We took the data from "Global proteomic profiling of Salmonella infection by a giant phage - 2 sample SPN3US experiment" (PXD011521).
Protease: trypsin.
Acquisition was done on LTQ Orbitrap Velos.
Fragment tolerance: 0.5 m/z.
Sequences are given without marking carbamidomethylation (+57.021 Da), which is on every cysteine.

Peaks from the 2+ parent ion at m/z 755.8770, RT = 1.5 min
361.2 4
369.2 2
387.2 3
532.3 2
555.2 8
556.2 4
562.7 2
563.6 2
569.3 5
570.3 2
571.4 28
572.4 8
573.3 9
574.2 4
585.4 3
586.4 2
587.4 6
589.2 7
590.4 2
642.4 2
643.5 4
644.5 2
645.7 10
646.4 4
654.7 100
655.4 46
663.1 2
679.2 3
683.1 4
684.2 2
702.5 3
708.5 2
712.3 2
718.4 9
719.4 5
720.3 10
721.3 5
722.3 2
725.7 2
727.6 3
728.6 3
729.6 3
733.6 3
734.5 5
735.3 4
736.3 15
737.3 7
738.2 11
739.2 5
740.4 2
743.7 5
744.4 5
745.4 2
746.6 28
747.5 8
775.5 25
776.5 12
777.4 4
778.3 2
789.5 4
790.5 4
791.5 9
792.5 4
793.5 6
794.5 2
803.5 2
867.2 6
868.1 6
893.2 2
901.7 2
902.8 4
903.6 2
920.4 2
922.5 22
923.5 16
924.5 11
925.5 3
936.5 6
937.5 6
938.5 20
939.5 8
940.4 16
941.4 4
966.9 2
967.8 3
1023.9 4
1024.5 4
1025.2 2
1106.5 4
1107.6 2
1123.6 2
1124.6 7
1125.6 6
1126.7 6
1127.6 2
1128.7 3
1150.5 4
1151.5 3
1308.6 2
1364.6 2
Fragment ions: none
Call: none found